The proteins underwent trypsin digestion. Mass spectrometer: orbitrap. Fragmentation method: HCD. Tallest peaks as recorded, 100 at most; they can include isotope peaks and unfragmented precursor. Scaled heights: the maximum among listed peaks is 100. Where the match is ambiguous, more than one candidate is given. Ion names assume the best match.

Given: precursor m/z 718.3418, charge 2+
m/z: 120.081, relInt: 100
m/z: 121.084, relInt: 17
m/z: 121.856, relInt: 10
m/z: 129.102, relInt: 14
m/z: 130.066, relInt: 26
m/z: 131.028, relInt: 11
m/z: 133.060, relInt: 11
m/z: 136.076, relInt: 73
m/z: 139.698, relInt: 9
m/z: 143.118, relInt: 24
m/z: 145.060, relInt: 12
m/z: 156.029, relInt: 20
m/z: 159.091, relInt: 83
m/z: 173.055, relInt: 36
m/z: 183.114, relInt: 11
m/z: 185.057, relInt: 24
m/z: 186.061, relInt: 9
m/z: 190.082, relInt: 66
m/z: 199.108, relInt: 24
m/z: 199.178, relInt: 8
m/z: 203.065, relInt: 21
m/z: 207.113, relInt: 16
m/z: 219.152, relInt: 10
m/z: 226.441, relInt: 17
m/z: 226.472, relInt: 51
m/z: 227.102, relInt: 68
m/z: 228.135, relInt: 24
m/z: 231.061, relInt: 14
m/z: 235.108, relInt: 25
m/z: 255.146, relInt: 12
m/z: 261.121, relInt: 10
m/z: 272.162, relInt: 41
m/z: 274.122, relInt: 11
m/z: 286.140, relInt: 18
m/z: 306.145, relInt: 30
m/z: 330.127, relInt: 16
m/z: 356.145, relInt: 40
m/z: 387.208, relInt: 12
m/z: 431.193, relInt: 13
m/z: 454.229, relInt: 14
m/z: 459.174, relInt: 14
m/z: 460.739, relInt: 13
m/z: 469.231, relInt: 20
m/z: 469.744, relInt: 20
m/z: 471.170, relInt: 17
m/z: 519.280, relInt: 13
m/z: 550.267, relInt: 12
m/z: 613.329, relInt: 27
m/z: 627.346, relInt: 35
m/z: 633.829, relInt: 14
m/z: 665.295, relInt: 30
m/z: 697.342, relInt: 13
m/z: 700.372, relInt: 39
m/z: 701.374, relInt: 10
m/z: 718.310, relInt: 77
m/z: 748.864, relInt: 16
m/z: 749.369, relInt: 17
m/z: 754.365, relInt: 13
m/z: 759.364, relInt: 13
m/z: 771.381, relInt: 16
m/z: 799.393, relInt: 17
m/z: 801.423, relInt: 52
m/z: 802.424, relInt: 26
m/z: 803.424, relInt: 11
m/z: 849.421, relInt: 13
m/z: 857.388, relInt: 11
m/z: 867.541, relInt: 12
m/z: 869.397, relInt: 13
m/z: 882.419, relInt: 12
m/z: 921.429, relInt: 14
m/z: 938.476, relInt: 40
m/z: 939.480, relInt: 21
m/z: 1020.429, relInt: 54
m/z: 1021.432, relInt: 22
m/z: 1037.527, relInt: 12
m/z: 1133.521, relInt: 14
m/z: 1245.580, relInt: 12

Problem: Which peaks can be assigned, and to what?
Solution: immonium Y 136.076, y2-NH3 173.055, y2 190.082, a2 207.113, b2 235.108, internal AAM 274.122, y3-NH3 286.140, b3 306.145, internal PEE 356.145, internal AAML 387.208, internal AMLD 431.193, internal PEEL 469.231, internal DPEE 471.170, b5 550.267, b6 665.295, y7-NH3 754.365, y7 771.381, y8-NH3 869.397, b9 1020.429, b9 iso1 1021.432, b10 1133.521

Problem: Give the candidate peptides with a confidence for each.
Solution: YAAMLDPEELLNG
ID confidence: near certain

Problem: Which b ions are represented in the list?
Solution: b2, b3, b5, b6, b9 and b10.

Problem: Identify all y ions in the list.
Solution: y2 and y7.

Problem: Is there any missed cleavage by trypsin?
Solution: No missed cleavages.

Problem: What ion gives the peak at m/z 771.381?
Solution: You are looking at y7 at m/z 771.381, which corresponds to the last 7 residues (PEELLNG), charge 1+.